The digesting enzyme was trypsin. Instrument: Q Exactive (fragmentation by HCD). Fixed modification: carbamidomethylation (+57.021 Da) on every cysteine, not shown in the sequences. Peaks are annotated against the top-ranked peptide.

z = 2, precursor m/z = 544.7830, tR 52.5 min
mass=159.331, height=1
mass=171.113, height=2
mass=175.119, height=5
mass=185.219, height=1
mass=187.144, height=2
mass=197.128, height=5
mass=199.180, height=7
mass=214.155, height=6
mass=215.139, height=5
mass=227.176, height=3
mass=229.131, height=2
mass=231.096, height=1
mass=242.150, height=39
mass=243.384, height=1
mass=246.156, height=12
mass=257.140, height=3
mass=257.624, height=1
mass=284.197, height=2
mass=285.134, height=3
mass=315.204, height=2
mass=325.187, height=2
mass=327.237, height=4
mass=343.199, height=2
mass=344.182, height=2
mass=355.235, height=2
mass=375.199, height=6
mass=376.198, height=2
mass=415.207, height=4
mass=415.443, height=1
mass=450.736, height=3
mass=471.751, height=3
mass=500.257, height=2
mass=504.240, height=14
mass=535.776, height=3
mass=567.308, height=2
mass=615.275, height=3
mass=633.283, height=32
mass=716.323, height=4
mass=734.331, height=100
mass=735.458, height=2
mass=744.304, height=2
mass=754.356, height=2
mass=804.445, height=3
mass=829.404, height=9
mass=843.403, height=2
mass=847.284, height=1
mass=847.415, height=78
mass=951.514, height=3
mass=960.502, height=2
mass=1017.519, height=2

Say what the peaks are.
175.119	y1 +R
246.156	y2 +A
375.199	y3 +E
504.240	y4 +E
633.283	y5 +E
734.331	y6 +T
847.415	y7 +L
960.502	y8 +I
1017.519	y9 +G
242.150	b3 +AGI
355.235	b4 +L
843.403	b8
229.131	y2-17
615.275	y5-18
716.323	y6-18
829.404	y7-18
415.207	y7-18^2
471.751	y8-18^2
500.257	y9-18^2
567.308	b6-18
214.155	a3
327.237	a4
535.776	prec-18^2
171.113	internal-GI
187.144	internal-LT-28
197.128	internal-LT-18
199.180	internal-IL-28
215.139	internal-LT
227.176	internal-IL
231.096	internal-TE
284.197	internal-GIL
344.182	internal-LTE

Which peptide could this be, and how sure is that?
AGILTEEEAR - 98%

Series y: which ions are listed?
y1, y2, y3, y4, y5, y6, y7, y8 and y9.

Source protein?
Argininosuccinate lyase (argH, O67383), residues 48 to 57.

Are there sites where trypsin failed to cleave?
No.